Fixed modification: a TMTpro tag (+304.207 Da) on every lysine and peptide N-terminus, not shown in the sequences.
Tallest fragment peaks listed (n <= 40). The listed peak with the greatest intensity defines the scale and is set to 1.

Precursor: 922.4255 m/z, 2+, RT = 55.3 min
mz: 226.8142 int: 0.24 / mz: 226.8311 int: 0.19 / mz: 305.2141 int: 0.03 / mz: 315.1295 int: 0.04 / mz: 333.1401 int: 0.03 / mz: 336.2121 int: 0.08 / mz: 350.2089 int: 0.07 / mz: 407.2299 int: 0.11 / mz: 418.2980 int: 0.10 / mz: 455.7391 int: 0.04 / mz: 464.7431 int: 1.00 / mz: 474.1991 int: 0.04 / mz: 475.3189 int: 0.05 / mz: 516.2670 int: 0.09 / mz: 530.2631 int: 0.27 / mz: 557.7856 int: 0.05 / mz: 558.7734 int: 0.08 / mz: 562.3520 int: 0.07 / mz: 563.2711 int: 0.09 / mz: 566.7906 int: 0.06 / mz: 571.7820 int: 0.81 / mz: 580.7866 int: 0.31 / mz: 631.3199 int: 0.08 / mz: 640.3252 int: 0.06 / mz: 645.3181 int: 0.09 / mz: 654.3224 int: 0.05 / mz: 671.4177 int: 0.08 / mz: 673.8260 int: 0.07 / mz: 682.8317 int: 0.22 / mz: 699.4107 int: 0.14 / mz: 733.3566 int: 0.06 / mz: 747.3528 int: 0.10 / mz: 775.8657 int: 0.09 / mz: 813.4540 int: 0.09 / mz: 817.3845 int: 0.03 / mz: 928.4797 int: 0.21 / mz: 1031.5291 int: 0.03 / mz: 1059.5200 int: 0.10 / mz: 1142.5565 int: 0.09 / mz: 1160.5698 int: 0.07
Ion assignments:
* 571.78 = b8-H2O++
* 580.79 = b8++
* 530.26 = b7++
* 682.83 = b10++
* 928.48 = b6
* 699.41 = b4
* 418.30 = b1
* 1059.52 = b7
* 747.35 = b11++
* 813.45 = b5
* 645.32 = b9-H2O++
* 775.87 = b12++
* 1142.56 = b8-H2O
* 671.42 = a4
* 1160.57 = b8
* 673.83 = b10-H2O++
* 562.35 = b3
* 654.32 = b9++
* 475.32 = b2
* 1031.53 = a7
* 333.14 = y4-H2O
* 817.38 = b13-H2O++
* 305.21 = tag ion
Peptide matches: {"LGSHNDMTFGEGTSS": "99%"}
Modifications: only the fixed ones | Bond coverage: 12 of 14 | Neutral mass: 1842.836 Da | Specificity: one end was not made by the enzyme

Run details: The protein sample was treated with trypsin for digestion. Mass spectrometer used: Orbitrap Fusion Lumos.